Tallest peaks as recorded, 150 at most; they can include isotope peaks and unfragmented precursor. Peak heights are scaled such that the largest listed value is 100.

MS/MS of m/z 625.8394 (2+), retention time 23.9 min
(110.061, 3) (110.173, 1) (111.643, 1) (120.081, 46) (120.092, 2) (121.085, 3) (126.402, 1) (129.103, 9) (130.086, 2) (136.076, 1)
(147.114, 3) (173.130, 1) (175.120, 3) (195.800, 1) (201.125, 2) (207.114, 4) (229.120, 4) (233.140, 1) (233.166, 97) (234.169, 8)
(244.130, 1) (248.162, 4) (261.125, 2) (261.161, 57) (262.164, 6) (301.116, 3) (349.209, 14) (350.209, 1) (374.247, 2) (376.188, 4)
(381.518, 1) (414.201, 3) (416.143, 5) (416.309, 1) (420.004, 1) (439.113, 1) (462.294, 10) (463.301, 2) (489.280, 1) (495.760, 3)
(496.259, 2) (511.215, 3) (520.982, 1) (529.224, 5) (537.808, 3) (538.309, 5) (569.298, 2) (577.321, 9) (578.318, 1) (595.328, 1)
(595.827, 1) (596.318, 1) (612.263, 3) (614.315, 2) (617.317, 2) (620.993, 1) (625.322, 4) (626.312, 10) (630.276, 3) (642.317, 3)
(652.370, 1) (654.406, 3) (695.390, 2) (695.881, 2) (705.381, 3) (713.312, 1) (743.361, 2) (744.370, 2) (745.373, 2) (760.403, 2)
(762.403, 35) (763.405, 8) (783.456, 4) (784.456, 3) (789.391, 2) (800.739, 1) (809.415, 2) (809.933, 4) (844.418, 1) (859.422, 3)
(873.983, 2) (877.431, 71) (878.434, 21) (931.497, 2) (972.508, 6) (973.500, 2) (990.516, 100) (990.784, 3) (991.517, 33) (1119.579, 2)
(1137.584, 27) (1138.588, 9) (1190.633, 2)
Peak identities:
ion	m/z
imm(F)	120.08
imm(F) iso1	121.09
y1-18	129.10
y1-17	130.09
y1	147.11
internal LD-28	201.13
internal LD	229.12
a2	233.17
a2 iso1	234.17
y2	248.16
b2	261.16
b2 iso1	262.16
internal DGQ	301.12
y3	349.21
y3 iso1	350.21
b3	374.25
internal FLD	376.19
internal LDGQ	414.20
internal DGQD	416.14
y4	462.29
y4 iso1	463.30
y9(2+)	495.76
y9(2+) iso1	496.26
y10(2+)	569.30
y5	577.32
y6	705.38
y7-17	745.37
y7	762.40
y7 iso1	763.41
b7	789.39
y8-18	859.42
y8	877.43
y8 iso1	878.43
y9-18	972.51
y9	990.52
y9 iso1	991.52
y10-18	1119.58
y10	1137.58
y10 iso1	1138.59
Top candidate: IFLDGQDITTK
Conf.: 0.99
Error: +7.1 ppm | Intensity explained: 83% | Cleavages seen: 10 of 10 | Protein match: ABC transporter (DEACI_2398, A0A8S0X5K1) | Protein positions: 61-71 | Taxon: Acididesulfobacillus acetoxydans | Observed mass: 1249.664 Da

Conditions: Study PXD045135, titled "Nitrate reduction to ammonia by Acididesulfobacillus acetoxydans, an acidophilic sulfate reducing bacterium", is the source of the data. organism=Acididesulfobacillus acetoxydans. Sample conditions: strain: DSM 29876; material: cells; medium: anoxic basal medium with glycerol and yeast extract; time: mid-exponential phase; treatment: nitrate as electron acceptor (20 mM nitrate). Digestion of the proteins employed trypsin. Precursors were fragmented using HCD; instrument: Orbitrap Exploris 480.